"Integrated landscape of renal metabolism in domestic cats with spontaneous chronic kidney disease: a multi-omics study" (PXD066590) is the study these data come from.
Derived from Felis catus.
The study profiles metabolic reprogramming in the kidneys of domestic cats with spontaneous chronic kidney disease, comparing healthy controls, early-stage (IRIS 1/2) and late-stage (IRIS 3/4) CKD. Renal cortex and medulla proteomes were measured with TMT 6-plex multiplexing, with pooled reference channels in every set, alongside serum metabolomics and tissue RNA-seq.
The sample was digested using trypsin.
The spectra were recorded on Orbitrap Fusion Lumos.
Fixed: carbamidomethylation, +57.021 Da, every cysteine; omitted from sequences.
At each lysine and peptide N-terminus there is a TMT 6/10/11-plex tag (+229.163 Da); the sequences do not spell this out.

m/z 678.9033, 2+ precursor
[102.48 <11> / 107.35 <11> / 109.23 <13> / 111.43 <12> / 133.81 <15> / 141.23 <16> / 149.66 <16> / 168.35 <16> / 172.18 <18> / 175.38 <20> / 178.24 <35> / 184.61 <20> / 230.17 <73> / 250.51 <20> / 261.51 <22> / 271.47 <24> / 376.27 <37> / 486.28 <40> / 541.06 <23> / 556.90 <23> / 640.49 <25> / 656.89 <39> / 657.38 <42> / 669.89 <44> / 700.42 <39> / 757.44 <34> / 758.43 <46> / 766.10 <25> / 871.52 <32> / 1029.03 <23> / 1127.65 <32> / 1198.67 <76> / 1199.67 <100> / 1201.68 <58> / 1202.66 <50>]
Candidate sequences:
  QQLTGHSK, probability 99%
Molecular formula: C53[13C]8H103N15[15N]2O17 | Monoisotopic mass: 1355.7927 Da | Mass error: -0.5 ppm | Explained intensity: 34% | Cleavages seen: 5 of 7 | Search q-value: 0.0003 | Source protein: Talin 1 (TLN1, A0ABI7X3Y4) | Location: 2284-2291 | Organism: Felis catus | Measured neutral mass: 1355.792 Da
Interpreted peaks: whole tag at 230.17 | y5 at 758.43 | prec-H2O^2+ at 669.89 | y4 at 657.38 | b2 at 486.28 | b4 at 700.42 | y1 at 376.27 | b5 at 757.44 | y6 at 871.52